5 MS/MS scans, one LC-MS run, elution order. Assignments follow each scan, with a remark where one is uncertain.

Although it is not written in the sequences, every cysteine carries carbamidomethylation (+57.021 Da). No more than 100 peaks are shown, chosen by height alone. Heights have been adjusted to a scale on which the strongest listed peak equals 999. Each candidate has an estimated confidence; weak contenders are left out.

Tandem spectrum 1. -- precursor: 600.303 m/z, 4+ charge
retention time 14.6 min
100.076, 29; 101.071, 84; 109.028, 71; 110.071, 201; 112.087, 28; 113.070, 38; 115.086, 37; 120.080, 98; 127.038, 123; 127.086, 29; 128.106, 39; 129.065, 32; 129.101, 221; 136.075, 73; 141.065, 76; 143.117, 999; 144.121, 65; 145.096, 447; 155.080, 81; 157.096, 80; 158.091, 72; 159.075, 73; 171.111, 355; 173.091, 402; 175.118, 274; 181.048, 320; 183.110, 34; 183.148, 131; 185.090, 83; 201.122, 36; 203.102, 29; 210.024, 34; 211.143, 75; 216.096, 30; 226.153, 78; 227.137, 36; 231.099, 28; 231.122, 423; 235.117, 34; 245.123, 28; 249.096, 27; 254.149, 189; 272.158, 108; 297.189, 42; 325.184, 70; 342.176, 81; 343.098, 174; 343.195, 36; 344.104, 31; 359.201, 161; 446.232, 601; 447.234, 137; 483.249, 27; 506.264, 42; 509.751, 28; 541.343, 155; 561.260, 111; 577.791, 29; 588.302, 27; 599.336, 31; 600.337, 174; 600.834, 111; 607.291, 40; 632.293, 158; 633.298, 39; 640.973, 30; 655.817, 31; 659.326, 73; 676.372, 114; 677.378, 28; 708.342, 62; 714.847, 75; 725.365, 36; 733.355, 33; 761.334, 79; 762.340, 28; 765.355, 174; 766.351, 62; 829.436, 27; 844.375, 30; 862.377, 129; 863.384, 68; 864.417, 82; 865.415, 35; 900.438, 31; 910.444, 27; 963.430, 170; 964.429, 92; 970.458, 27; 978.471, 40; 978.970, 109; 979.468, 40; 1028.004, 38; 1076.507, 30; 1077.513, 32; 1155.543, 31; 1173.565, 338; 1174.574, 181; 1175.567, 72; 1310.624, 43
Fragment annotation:
175.12	y1 +R
359.20	y3 +PS
446.23	y4 +S
561.26	y5 +D
632.29	y6 +A
761.33	y7 +E
862.38	y8 +T
963.43	y9 +T
1076.51	y10 +L
1173.57	y11 +P
1310.62	y12 +H
655.82	y12^2
978.47	y19^2
1028.00	y20^2 +V
171.11	b2 +AV
272.16	b3 +T
343.20	b4 +A
158.09	y1-NH3
245.12	y2-NH3
342.18	y3-NH3
844.38	y8-H2O
1155.54	y11-H2O
254.15	b3-H2O
325.18	b4-H2O
910.44	b19-NH3^2
143.12	a2
129.10	internal-VG-CO
141.07	internal-GT-H2O
145.10	internal-TA-CO
155.08	internal-TA-H2O
157.10	internal-VG
159.08	internal-GT
173.09	internal-TA
183.11	internal-VT-H2O
183.15	internal-PL-CO
185.09	internal-SP
201.12	internal-VT
203.10	internal-TT
211.14	internal-PL
216.10	internal-NT
235.12	internal-HP
110.07	H immonium
112.09	R-NH3 immonium
144.12	a2+i
447.23	y4+i
633.30	y6+i
762.34	y7+i
863.38	y8+i
964.43	y9+i
978.97	y19^2+i
979.47	y19^2+2i
1077.51	y10+i
1174.57	y11+i
1175.57	y11+2i
Leading candidate: AVTAVGTGSNTKHPLTTEADSPSR selected as M+1
ID confidence: confident, 99%
Modifications: none | Calculated monoisotopic mass: 2396.1932 Da | Share of listed intensity explained: 68% | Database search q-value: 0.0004 | Protein match: ATP synthase gamma chain (atpG, Q9K4D4)

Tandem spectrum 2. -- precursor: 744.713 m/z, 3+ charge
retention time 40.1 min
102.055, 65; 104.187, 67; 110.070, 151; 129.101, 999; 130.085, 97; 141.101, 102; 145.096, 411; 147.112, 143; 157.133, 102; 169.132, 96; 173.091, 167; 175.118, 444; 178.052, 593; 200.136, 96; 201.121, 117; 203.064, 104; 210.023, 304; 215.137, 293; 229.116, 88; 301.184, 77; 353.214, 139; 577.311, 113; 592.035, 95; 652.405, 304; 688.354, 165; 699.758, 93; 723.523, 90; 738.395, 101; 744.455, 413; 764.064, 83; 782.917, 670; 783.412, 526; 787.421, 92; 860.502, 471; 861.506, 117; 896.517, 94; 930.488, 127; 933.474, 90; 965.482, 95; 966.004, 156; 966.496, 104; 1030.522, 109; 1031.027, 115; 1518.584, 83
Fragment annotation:
175.12	y1 +R
652.41	y6
930.49	y18^2
966.00	y19^2 +A
1030.52	y20^2 +E
173.09	b2 +TA
145.10	a2
577.31	internal-PRPEP
102.06	E immonium
1031.03	y20^2+i
Leading candidate: TAEASQ(deam)TGPRPEPAADGLPPLR
ID confidence: possible, 50%

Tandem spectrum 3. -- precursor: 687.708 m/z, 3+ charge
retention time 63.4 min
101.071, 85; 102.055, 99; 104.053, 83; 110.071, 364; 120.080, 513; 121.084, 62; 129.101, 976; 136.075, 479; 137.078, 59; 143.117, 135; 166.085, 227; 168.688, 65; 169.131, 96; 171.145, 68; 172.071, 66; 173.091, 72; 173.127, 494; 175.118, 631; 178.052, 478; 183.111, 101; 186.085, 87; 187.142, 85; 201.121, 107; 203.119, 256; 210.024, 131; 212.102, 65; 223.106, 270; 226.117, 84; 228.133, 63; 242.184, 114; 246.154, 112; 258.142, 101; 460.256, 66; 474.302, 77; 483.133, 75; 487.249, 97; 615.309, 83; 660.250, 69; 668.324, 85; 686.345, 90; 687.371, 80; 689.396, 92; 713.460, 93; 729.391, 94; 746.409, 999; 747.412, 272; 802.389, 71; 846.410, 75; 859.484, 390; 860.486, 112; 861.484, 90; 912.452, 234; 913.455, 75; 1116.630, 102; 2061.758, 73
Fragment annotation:
175.12	y1 +R
474.30	y4 +SVL
689.40	y6 +NT
746.41	y7 +G
859.48	y8 +I
1116.63	y11 +SGL
460.26	b4
729.39	y7-NH3
203.12	a2
687.37	p^3
258.14	internal-SGL
101.07	Q immonium
102.06	E immonium
104.05	M immonium
747.41	y7+i
860.49	y8+i
861.48	y8+2i
Leading candidate: MVKTAGQEVSGLIGNTSVLR selected as M+1
ID confidence: probable, 90%
Modifications: none | Calculated monoisotopic mass: 2059.1096 Da | Share of listed intensity explained: 36% | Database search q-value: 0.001 | Protein match: Transcriptional accessory protein (SCO6743, Q9X7P9)

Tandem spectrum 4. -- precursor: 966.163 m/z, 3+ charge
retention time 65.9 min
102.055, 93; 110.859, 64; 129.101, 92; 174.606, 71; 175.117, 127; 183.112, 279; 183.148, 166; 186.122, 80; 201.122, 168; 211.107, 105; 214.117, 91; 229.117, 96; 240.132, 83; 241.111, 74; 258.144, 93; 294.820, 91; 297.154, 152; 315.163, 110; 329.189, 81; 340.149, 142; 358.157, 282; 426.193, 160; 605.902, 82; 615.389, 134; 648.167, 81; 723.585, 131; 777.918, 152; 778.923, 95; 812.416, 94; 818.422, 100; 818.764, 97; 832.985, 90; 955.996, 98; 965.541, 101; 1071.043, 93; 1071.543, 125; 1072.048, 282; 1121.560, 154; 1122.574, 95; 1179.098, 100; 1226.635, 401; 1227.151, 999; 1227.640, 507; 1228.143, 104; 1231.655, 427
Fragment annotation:
175.12	y1 +R
777.92	y12^2
1071.04	y17^2
1121.56	y18^2 +T
214.12	b3 +GGV
315.16	b4 +T
297.15	b4-H2O
426.19	b5-H2O
818.42	b16-H2O^2
186.12	a3
240.13	internal-GVT-H2O
258.14	internal-GVT
102.06	E immonium
1071.54	y17^2+i
1072.05	y17^2+2i
Leading candidate: GGVTEPLTTEQIDALKQERPEWLER selected as M+1
ID confidence: probable, 90%
Modifications: none | Calculated monoisotopic mass: 2894.4774 Da | Share of listed intensity explained: 26% | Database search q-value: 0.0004 | Protein match: Uncharacterized protein (SCO1123, Q9EX03)

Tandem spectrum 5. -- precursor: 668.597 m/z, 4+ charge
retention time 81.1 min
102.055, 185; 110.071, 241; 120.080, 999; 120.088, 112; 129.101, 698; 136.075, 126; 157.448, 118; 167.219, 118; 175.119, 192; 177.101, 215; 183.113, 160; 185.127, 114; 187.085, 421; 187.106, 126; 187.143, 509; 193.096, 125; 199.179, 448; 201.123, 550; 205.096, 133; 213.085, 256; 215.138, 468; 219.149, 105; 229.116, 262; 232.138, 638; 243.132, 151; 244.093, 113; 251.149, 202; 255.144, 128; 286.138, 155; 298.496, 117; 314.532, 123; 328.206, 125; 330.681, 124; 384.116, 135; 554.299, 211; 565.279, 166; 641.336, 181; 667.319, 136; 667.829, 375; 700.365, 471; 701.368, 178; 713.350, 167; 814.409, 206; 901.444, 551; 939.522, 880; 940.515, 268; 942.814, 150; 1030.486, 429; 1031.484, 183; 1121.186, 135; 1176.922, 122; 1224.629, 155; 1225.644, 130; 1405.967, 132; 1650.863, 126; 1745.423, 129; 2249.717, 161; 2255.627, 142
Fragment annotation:
175.12	y1 +R
232.14	y2 +G
700.37	y6
814.41	y7 +N
901.44	y8 +S
1030.49	y9 +E
565.28	y10^2 +V
939.52	b8
199.18	a2
286.14	internal-DVA
102.06	E immonium
120.08	F immonium
701.37	y6+i
1031.48	y9+i
Leading candidate: LLQRLAEDVADLGFVESNPKQDGR selected as M+1
ID confidence: probable, 90%
Modifications: none | Calculated monoisotopic mass: 2669.3773 Da | Share of listed intensity explained: 39% | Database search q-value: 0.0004 | Protein match: Translation initiation factor IF-3 (infC, O88060)

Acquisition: Sample organism: Streptomyces coelicolor A3(2). Conditions of this sample: strain: A3(2); material: 70S ribosome fraction; genotype: wild type; treatment: untreated. Proteins were cut into peptides with trypsin. Instrument: Q Exactive (fragmentation by HCD).